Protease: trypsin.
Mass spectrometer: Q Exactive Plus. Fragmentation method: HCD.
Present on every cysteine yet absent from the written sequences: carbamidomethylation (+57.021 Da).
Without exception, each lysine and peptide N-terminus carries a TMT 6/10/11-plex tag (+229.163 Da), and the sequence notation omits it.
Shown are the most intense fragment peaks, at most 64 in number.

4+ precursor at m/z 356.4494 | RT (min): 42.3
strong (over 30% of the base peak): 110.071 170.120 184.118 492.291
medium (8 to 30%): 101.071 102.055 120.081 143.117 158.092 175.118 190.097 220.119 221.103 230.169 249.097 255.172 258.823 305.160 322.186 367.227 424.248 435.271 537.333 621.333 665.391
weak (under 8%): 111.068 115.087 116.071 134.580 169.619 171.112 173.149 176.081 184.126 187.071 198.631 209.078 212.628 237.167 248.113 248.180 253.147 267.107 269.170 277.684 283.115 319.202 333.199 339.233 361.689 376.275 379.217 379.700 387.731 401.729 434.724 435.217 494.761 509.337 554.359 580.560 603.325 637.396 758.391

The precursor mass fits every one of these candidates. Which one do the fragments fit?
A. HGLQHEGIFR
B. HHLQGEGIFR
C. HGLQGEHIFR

The answer is A. Ion matches (b and y): 17 for A, 9 for B and 14 for C.

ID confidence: 99%
Peak labels:
101.071 Imm-Q
102.055 Imm-E
110.071 Imm-H
120.081 Imm-F
143.117 int. GL-CO
158.092 y1-NH3
171.112 int. GL
175.118 y1
184.118 b1++
187.071 int. EG
212.628 b2++
230.169 cleaved tag
249.097 int. HE-H2O
267.107 int. HE
269.170 b3++
305.160 y2-NH3
322.186 y2
333.199 b4++
339.233 a1
367.227 b1
379.700 y6++
401.729 b5++
424.248 b2
434.724 y7-H2O++
435.217 y7-NH3++
435.271 y3
492.291 y4
494.761 b7++
509.337 a3
537.333 b3
603.325 y5-H2O
621.333 y5
637.396 a4
665.391 b4
758.391 y6